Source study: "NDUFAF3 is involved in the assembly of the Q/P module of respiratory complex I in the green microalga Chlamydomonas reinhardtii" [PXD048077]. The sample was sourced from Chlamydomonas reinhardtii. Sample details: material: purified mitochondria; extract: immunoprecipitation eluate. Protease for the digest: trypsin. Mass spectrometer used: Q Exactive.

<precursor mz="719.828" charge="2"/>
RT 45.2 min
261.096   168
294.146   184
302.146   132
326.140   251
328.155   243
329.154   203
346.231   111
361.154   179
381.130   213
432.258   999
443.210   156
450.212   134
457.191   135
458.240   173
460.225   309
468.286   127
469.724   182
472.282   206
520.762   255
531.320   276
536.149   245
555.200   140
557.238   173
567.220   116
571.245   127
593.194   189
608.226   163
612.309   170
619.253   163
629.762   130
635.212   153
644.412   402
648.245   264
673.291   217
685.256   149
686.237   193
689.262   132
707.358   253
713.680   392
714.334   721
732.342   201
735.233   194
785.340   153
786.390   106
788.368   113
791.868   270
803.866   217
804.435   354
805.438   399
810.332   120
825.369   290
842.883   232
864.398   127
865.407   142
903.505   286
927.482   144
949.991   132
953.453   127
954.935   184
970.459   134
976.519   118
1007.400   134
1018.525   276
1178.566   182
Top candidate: MEC(cam)DVC(cam)LVSIGR 99%
Mods: carbamidomethylation on C3 and carbamidomethylation on C6
Intensity explained: 26%
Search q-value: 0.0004
Precursor neutral mass: 1437.641 Da
Order not fixed by the main ion series: M1-E2, S9-R12
Peaks accounted for: 432.258 -> y4+, 460.225 -> int C(cam)LVS, 531.320 -> y5+, 536.149 -> b4+, 635.212 -> b5+, 644.412 -> y6+, 804.435 -> y7+, 903.505 -> y8+, 1007.400 -> b8+, 1018.525 -> y9+, 1178.566 -> y10+